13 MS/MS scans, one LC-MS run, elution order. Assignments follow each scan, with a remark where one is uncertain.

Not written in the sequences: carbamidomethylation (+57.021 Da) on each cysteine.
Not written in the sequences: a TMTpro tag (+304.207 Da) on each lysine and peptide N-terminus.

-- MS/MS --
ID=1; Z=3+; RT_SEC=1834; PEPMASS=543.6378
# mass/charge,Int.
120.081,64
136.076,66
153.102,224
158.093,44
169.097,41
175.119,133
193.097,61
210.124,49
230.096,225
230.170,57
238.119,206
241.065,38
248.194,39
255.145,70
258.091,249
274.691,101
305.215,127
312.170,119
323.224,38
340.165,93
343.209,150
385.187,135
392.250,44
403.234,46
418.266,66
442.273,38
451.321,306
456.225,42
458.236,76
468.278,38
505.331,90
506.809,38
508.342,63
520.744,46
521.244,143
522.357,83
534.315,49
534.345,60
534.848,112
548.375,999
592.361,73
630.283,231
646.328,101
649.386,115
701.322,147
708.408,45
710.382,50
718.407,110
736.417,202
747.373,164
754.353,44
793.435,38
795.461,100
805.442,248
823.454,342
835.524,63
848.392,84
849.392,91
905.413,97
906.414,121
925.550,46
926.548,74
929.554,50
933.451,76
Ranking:
* SLSGSSPCPK with an M+1 precursor, high
Peak identities:
451.321	y1 +K
548.375	y2 +P
274.691	y2++
708.408	y3 +C
403.234	y4++ +P
392.250	b1 +S
505.331	b2 +L
592.361	b3 +S
649.386	b4 +G
736.417	b5 +S
823.454	b6 +S
718.407	b5-H2O
795.461	a6
305.215	cleaved tag

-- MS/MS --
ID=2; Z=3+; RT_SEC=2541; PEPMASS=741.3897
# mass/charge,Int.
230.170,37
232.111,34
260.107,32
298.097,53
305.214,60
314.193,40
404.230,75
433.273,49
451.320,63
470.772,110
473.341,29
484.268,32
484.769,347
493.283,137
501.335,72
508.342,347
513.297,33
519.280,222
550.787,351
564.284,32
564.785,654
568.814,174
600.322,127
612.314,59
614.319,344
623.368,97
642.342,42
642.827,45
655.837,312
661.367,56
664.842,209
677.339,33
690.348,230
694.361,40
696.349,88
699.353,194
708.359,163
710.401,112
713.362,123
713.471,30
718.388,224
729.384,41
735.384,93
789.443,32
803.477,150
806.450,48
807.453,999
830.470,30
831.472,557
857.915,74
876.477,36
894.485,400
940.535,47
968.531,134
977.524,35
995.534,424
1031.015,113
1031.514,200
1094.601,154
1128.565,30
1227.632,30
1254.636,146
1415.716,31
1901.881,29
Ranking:
* PVCGLHCVTSPSDGK, high
Peak identities:
451.320	y1 +K
508.342	y2 +G
623.368	y3 +D
710.401	y4 +S
807.453	y5 +P
404.230	y5++
894.485	y6 +S
995.534	y7 +T
1094.601	y8 +V
1254.636	y9 +C
696.349	y10++ +H
501.335	b2 +PV
661.367	b3 +C
718.388	b4 +G
831.472	b5 +L
968.531	b6 +H
484.769	b6++
1128.565	b7 +C
564.785	b7++
1227.632	b8 +V
614.319	b8++
664.842	b9++ +T
1415.716	b10 +S
708.359	b10++
857.915	b13++ +PSD
789.443	y5-H2O
876.477	y6-H2O
977.524	y7-H2O
655.837	b9-H2O++
699.353	b10-H2O++
473.341	a2
803.477	a5
940.535	a6
735.384	precursor-H2O+++
232.111	int(VC-CO)
260.107	int(VC)
298.097	int(HC)
305.214	cleaved tag

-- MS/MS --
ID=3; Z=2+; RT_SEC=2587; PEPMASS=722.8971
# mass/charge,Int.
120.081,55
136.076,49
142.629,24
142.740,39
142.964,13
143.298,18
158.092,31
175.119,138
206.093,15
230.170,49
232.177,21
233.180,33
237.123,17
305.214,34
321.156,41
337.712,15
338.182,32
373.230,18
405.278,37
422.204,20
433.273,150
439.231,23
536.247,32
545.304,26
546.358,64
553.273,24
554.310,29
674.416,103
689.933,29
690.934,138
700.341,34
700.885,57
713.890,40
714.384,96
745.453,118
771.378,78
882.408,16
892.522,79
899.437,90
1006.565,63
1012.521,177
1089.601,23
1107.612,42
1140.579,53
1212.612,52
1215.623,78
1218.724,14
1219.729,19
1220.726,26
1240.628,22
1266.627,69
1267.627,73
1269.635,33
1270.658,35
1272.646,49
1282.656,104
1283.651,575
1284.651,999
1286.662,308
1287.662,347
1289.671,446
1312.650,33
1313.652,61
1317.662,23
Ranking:
* QLQAFNTYR, high
Peak identities:
175.119	y1 +R
338.182	y2 +Y
439.231	y3 +T
553.273	y4 +N
700.341	y5 +F
771.378	y6 +A
899.437	y7 +Q
1012.521	y8 +L
433.273	b1 +Q
546.358	b2 +L
674.416	b3 +Q
745.453	b4 +A
892.522	b5 +F
1006.565	b6 +N
1107.612	b7 +T
158.092	y1-NH3
321.156	y2-NH3
422.204	y3-NH3
536.247	y4-NH3
882.408	y7-NH3
1089.601	b7-H2O
405.278	a1
713.890	precursor-H2O++
714.384	precursor-NH3++
120.081	immonium F
136.076	immonium Y
305.214	cleaved tag

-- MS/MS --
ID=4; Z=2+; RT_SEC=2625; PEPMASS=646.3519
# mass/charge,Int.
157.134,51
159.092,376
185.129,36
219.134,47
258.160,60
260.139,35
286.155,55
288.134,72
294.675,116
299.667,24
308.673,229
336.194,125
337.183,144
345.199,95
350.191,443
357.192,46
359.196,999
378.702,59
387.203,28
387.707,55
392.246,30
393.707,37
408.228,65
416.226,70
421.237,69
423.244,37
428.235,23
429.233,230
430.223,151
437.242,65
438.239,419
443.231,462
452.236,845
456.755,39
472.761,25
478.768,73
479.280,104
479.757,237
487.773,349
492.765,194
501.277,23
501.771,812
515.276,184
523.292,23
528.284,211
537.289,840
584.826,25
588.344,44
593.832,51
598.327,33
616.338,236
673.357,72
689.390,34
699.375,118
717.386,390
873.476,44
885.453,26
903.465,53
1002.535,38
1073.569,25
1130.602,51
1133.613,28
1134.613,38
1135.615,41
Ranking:
* SSHTWVALS, high
Peak identities:
219.134	y2 +LS
392.246	b1 +S
479.280	b2 +S
616.338	b3 +H
717.386	b4 +T
359.196	b4++
903.465	b5 +W
452.236	b5++
1002.535	b6 +V
501.771	b6++
1073.569	b7 +A
537.289	b7++
593.832	b8++ +L
598.327	b3-H2O
699.375	b4-H2O
350.191	b4-H2O++
885.453	b5-H2O
443.231	b5-H2O++
492.765	b6-H2O++
528.284	b7-H2O++
584.826	b8-H2O++
588.344	a3
689.390	a4
157.134	int(AL-CO)
185.129	int(AL)
258.160	int(WV-CO)
260.139	int(TW-CO)
286.155	int(WV)
288.134	int(TW)
357.192	int(WVA)
387.203	int(TWV)
159.092	immonium W

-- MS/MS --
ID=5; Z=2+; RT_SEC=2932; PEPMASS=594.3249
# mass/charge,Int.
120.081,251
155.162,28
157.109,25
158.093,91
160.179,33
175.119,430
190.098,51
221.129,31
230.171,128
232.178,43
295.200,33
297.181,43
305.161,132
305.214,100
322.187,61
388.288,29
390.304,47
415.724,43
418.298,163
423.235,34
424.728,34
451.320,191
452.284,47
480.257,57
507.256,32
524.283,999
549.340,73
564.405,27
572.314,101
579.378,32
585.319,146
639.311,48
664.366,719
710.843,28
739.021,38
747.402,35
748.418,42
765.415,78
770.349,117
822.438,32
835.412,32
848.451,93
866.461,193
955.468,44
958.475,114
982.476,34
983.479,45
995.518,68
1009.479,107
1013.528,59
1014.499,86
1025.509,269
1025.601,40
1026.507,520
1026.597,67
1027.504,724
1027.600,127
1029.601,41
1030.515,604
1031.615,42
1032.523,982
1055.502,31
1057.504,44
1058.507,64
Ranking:
* LMDTTFR, high
Peak identities:
175.119	y1 +R
322.187	y2 +F
423.235	y3 +T
524.283	y4 +T
639.311	y5 +D
770.349	y6 +M
418.298	b1 +L
549.340	b2 +M
664.366	b3 +D
765.415	b4 +T
866.461	b5 +T
1013.528	b6 +F
157.109	y1-H2O
158.093	y1-NH3
305.161	y2-NH3
507.256	y4-NH3
747.402	b4-H2O
848.451	b5-H2O
995.518	b6-H2O
390.304	a1
585.319	precursor-H2O++
120.081	immonium F
305.214	cleaved tag

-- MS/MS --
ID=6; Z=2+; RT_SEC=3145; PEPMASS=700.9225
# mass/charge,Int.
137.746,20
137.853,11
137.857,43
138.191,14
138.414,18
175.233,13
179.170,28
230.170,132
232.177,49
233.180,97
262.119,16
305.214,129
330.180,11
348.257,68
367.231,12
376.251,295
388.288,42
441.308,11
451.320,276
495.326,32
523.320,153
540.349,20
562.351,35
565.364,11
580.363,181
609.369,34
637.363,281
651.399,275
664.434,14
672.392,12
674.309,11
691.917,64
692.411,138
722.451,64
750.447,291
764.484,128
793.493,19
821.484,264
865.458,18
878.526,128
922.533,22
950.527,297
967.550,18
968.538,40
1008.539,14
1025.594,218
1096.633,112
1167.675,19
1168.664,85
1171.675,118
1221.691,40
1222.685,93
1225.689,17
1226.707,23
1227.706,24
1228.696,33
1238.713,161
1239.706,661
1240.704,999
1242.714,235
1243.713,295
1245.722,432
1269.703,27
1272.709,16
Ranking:
* AFNLAEK, high
Peak identities:
451.320	y1 +K
580.363	y2 +E
651.399	y3 +A
764.484	y4 +L
878.526	y5 +N
1025.594	y6 +F
376.251	b1 +A
523.320	b2 +F
637.363	b3 +N
750.447	b4 +L
821.484	b5 +A
950.527	b6 +E
562.351	y2-H2O
348.257	a1
495.326	a2
609.369	a3
722.451	a4
793.493	a5
922.533	a6
691.917	precursor-H2O++
692.411	precursor-NH3++
262.119	int(FN)
305.214	cleaved tag

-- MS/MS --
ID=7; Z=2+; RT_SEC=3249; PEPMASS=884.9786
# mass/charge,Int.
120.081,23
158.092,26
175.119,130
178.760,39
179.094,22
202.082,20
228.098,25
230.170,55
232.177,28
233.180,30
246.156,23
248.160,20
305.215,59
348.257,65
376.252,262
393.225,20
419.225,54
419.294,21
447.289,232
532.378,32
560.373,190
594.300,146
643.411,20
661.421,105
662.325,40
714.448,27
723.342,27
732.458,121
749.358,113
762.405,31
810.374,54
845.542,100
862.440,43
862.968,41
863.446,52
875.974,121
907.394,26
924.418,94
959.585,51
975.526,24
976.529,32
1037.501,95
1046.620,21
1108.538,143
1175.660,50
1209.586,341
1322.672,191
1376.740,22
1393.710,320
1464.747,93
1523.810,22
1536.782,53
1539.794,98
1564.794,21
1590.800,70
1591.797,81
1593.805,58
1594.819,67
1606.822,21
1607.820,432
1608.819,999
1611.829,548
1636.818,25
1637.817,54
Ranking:
* AAITALNSESNFAR, high
Peak identities:
175.119	y1 +R
246.156	y2 +A
393.225	y3 +F
594.300	y5 +SN
723.342	y6 +E
810.374	y7 +S
924.418	y8 +N
1037.501	y9 +L
1108.538	y10 +A
1209.586	y11 +T
1322.672	y12 +I
1393.710	y13 +A
376.252	b1 +A
447.289	b2 +A
560.373	b3 +I
661.421	b4 +T
732.458	b5 +A
845.542	b6 +L
959.585	b7 +N
1046.620	b8 +S
1175.660	b9 +E
1376.740	b11 +SN
1523.810	b12 +F
158.092	y1-NH3
907.394	y8-NH3
643.411	b4-H2O
714.448	b5-H2O
348.257	a1
419.294	a2
532.378	a3
875.974	precursor-H2O++
202.082	int(NS)
120.081	immonium F
305.215	cleaved tag

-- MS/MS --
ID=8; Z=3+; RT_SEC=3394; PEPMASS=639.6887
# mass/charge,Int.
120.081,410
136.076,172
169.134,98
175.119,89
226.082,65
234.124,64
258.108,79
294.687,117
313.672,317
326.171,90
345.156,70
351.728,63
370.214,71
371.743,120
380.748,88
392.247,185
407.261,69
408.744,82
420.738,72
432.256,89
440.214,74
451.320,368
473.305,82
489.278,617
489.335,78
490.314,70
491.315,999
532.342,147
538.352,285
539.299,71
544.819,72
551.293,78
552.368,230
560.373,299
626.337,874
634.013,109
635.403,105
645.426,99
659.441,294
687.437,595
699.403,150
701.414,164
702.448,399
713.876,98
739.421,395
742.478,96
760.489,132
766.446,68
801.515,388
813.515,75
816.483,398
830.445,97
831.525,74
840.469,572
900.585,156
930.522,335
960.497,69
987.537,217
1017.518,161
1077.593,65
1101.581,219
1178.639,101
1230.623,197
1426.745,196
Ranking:
* SVPVENFTIHGGLSR, high
Peak identities:
175.119	y1 +R
432.256	y4 +GLS
489.278	y5 +G
626.337	y6 +H
313.672	y6++
739.421	y7 +I
370.214	y7++
840.469	y8 +T
420.738	y8++
987.537	y9 +F
1101.581	y10 +N
551.293	y10++
1230.623	y11 +E
1426.745	y13 +PV
713.876	y13++
392.247	b1 +S
491.315	b2 +V
687.437	b4 +PV
816.483	b5 +E
930.522	b6 +N
1077.593	b7 +F
1178.639	b8 +T
473.305	b2-H2O
560.373	a3
659.441	a4
634.013	precursor-NH3+++
326.171	int(PVE)
440.214	int(PVEN)
120.081	immonium F

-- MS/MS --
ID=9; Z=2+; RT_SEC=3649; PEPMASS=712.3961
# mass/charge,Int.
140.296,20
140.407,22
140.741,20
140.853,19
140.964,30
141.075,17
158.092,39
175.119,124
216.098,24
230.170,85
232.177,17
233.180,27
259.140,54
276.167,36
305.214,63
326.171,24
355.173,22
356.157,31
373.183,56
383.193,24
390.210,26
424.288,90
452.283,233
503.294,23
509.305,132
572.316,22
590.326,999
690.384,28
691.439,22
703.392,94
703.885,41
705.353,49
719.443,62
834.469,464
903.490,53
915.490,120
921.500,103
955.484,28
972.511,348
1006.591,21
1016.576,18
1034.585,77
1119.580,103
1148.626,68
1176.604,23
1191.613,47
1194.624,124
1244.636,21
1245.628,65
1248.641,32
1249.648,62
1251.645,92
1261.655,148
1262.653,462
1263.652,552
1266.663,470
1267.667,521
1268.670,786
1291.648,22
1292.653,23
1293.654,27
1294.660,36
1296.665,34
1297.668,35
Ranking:
* FGPLDSLNTR, high
Peak identities:
175.119	y1 +R
276.167	y2 +T
390.210	y3 +N
503.294	y4 +L
590.326	y5 +S
705.353	y6 +D
915.490	y8 +PL
972.511	y9 +G
452.283	b1 +F
509.305	b2 +G
719.443	b4 +PL
834.469	b5 +D
921.500	b6 +S
1034.585	b7 +L
1148.626	b8 +N
158.092	y1-NH3
259.140	y2-NH3
373.183	y3-NH3
572.316	y5-H2O
955.484	y9-NH3
903.490	b6-H2O
1016.576	b7-H2O
424.288	a1
1006.591	a7
703.392	precursor-H2O++
703.885	precursor-NH3++
216.098	int(NT)
326.171	int(PLD)
383.193	int(GPLD)
305.214	cleaved tag

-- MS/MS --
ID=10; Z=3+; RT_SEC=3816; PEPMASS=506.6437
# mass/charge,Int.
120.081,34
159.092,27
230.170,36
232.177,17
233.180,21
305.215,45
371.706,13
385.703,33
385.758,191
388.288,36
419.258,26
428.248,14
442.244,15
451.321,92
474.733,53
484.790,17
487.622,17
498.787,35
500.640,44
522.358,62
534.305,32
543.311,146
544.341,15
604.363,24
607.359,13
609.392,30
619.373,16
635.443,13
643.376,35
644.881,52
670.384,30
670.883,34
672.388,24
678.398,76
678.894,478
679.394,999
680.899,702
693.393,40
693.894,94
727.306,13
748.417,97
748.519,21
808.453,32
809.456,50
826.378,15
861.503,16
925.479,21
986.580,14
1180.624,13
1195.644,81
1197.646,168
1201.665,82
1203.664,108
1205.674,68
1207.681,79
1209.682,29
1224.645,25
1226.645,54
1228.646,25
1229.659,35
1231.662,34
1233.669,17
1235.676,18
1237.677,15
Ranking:
* NISEIIAK, carrying a sodium ion in place of a proton (+21.982 Da) at an undetermined site, low
Peak identities:
451.321	y1 +K
522.358	y2 +A
635.443	y3 +I
748.519	y4 +I
986.580	y6 +SE(na)
419.258	b1 +N
619.373	b3 +IS
484.790	y6-H2O++
500.640	precursor-H2O+++
305.215	cleaved tag

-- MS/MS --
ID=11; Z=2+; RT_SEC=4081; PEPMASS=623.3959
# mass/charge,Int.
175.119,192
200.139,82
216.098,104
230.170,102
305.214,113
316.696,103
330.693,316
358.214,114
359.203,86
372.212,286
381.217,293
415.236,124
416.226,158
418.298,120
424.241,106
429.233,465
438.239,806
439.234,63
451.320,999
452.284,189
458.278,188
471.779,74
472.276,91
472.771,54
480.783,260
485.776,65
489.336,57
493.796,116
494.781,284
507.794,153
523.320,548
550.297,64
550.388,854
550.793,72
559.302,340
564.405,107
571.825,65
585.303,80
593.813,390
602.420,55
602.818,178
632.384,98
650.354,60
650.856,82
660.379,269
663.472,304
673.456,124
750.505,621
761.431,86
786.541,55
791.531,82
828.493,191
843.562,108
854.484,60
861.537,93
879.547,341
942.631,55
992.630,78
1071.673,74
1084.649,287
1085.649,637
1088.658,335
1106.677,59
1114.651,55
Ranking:
* IALALGVER, fairly high
Peak identities:
175.119	y1 +R
828.493	y8
418.298	b1 +I
489.336	b2 +A
602.420	b3 +L
673.456	b4 +A
786.541	b5 +L
843.562	b6 +G
942.631	b7 +V
1071.673	b8 +E
305.214	cleaved tag

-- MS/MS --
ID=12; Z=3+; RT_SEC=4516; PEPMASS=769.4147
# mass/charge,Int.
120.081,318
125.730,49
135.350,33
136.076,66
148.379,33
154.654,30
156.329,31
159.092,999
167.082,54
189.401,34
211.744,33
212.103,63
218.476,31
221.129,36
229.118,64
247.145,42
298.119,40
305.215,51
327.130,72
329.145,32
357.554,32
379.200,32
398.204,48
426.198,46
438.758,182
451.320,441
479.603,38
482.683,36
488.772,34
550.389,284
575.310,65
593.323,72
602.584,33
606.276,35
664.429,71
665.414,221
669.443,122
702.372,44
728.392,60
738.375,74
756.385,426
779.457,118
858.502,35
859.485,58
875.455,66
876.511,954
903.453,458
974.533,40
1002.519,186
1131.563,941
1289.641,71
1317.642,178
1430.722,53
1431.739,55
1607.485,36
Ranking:
* NSSYFVEWIPNN(deam)VK, medium
* NSSYFVEWIPN(deam)NVK, very low
Positional isomers that this scan does not fully resolve.
Peak identities (first sequence):
451.320	y1 +K
550.389	y2 +V
665.414	y3 +N(deam)
779.457	y4 +N
876.511	y5 +P
438.758	y5++
593.323	b3 +NSS
756.385	b4 +Y
903.453	b5 +F
1002.519	b6 +V
1131.563	b7 +E
1317.642	b8 +W
1430.722	b9 +I
859.485	y5-NH3
575.310	b3-H2O
738.375	b4-H2O
728.392	a4
875.455	a5
1289.641	a8
212.103	int(PN)
229.118	int(VE)
247.145	int(FV)
327.130	int(PNN(deam))
329.145	int(NN(deam)V)
426.198	int(PNN(deam)V)
120.081	immonium F
136.076	immonium Y
159.092	immonium W
305.215	cleaved tag

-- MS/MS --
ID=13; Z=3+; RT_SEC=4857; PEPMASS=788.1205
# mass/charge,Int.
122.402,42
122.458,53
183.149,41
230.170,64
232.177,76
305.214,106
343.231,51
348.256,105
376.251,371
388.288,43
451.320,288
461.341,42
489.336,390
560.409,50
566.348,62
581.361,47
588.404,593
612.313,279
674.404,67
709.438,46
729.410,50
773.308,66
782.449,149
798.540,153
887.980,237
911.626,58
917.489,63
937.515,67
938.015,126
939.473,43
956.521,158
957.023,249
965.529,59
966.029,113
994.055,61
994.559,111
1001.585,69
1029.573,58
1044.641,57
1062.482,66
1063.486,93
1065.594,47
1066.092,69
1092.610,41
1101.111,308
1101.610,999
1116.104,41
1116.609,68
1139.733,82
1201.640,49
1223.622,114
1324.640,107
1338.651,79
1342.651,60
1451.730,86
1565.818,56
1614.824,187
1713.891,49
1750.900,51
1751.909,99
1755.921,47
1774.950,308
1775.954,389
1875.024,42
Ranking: unassigned

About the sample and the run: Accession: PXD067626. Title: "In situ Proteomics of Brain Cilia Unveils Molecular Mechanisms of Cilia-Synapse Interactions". Source organism: Mus musculus. Peptides were generated by digestion with trypsin. Fragmentation technique: HCD.